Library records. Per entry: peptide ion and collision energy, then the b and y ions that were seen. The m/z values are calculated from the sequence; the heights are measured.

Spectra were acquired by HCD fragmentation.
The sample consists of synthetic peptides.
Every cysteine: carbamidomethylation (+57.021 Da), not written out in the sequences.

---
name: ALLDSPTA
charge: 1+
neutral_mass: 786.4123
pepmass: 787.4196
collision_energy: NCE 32
MZ: [185.13, 191.10, 288.16, 298.21, 375.19, 413.24, 500.27, 603.30, 698.37]
height: [230, 110, 1000, 70, 230, 80, 80, 20, 20]
label: ["b2", "y2", "y3", "b3", "y4", "b4", "b5", "y6", "b7"]

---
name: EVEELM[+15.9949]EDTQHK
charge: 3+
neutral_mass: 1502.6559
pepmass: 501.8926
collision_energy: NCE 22
MZ: [147.11, 229.12, 257.14, 284.17, 314.66, 379.18, 452.70, 509.24, 513.28, 573.76, 628.30, 638.28, 687.81, 757.35, 904.38]
height: [20, 60, 20, 20, 20, 70, 350, 650, 20, 670, 20, 1000, 30, 40, 20]
label: ["y1", "b2", "y4^2", "y2", "y5^2", "y6^2", "y7^2", "y8^2", "y4", "y9^2", "y5", "y10^2", "y11^2", "y6", "y7"]

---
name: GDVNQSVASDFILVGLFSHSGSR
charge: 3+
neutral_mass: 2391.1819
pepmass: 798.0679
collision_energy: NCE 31
MZ: [175.12, 272.12, 386.17, 406.20, 474.24, 514.23, 523.77, 543.26, 580.31, 630.30, 710.39, 767.90, 777.36, 811.42, 846.94, 890.45, 896.47, 939.99, 947.47, 1004.02, 1046.54, 1061.04, 1159.62, 1272.71]
height: [60, 110, 50, 50, 50, 40, 50, 70, 70, 180, 120, 50, 310, 200, 520, 150, 250, 380, 1000, 50, 540, 120, 610, 110]
label: ["y1", "b3", "b4", "y4", "y9^2", "b5", "y10^2", "y5", "y11^2", "y6", "y13^2", "y14^2", "y7", "y15^2", "y16^2", "y8", "y17^2", "y18^2", "y9", "y19^2", "y10", "y20^2", "y11", "y12"]

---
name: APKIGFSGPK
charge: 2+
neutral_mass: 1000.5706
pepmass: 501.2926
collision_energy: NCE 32
MZ: [147.11, 169.10, 244.17, 297.19, 301.19, 388.22, 410.28, 417.25, 465.77, 535.29, 592.31, 614.37, 705.39, 758.42, 833.49, 930.54]
height: [20, 180, 90, 130, 80, 90, 140, 320, 830, 60, 740, 10, 1000, 40, 560, 80]
label: ["y1", "b2", "y2", "b3", "y3", "y4", "b4", "y8^2", "y9^2", "y5", "y6", "b6", "y7", "b8", "y8", "y9"]

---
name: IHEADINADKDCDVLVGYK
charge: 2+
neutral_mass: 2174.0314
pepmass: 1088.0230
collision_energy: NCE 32
MZ: [147.11, 251.15, 310.18, 367.20, 380.19, 451.23, 466.27, 566.26, 579.35, 678.42, 679.34, 691.80, 749.32, 793.38, 798.85, 855.39, 864.42, 933.44, 953.48, 962.95, 979.45, 1031.48, 1068.50, 1196.60, 1222.57, 1311.62, 1382.66, 1496.70, 1596.70, 1609.79, 1709.78, 1724.82, 1924.90]
height: [150, 1000, 160, 940, 650, 200, 480, 660, 260, 150, 170, 60, 120, 140, 120, 110, 130, 50, 120, 100, 190, 340, 140, 90, 70, 120, 90, 230, 90, 70, 70, 110, 60]
label: ["y1", "b2", "y2", "y3", "b3", "b4", "y4", "b5", "y5", "y6", "b6", "b12^2", "b13^2", "b7", "b14^2", "b15^2", "b8", "b17^2", "y8", "y17^2", "b9", "y18^2", "y9", "y10", "b11", "y11", "y12", "y13", "b14", "y14", "b15", "y15", "y17"]

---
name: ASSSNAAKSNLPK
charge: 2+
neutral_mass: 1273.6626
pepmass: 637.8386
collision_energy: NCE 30
MZ: [147.11, 159.08, 244.17, 357.25, 471.77, 515.29, 518.22, 558.32, 558.80, 589.26, 602.32, 686.42, 757.46, 828.49, 918.43, 942.54, 1029.57, 1031.51]
height: [130, 110, 1000, 30, 130, 190, 40, 170, 390, 40, 330, 150, 300, 190, 80, 190, 110, 430]
label: ["y1", "b2", "y2", "y3", "y9^2", "y10^2", "b6", "y5", "y11^2", "b7", "y12^2", "y6", "y7", "y8", "b10", "y9", "y10", "b11"]

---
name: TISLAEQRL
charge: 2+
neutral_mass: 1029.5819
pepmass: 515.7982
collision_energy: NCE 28
MZ: [132.10, 215.14, 288.20, 302.17, 365.22, 416.26, 545.30, 616.34, 729.43, 743.39, 816.46]
height: [100, 210, 10, 70, 10, 70, 90, 250, 120, 10, 1000]
label: ["y1", "b2", "y2", "b3", "y6^2", "y3", "y4", "y5", "y6", "b7", "y7"]

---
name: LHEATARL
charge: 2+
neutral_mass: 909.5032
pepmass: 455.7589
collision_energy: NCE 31
MZ: [251.15, 312.16, 359.24, 380.19, 390.21, 399.22, 460.29, 531.32, 660.37, 797.43]
height: [490, 20, 10, 100, 40, 790, 70, 390, 1000, 60]
label: ["b2", "b6^2", "y3", "b3", "b7^2", "y7^2", "y4", "y5", "y6", "y7"]

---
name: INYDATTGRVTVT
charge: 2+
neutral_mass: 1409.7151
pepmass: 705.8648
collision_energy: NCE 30
MZ: [120.07, 219.13, 228.13, 391.20, 496.74, 506.22, 546.28, 577.26, 596.80, 632.37, 646.34, 733.42, 834.47, 905.51, 992.48, 1020.53, 1091.55, 1183.60, 1192.60, 1297.64]
height: [120, 110, 1000, 100, 60, 90, 60, 40, 100, 270, 40, 350, 600, 540, 80, 600, 90, 700, 130, 150]
label: ["y1", "y2", "b2", "b3", "b9^2", "b4", "b10^2", "b5", "b11^2", "y6", "b12^2", "y7", "y8", "y9", "b9", "y10", "b10", "y11", "b11", "y12"]

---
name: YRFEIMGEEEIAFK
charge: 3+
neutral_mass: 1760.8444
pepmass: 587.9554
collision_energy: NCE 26
MZ: [147.11, 294.18, 320.17, 365.22, 420.71, 478.30, 527.25, 596.28, 607.34, 709.37, 721.85, 736.39, 840.41, 865.43, 897.43, 922.45, 1026.47, 1053.49, 1284.56]
height: [130, 110, 20, 170, 20, 150, 70, 400, 180, 1000, 80, 380, 280, 130, 150, 860, 90, 130, 30]
label: ["y1", "y2", "b2", "y3", "b6^2", "y4", "y9^2", "b4", "y5", "b5", "y12^2", "y6", "b6", "y7", "b7", "y8", "b8", "y9", "b10"]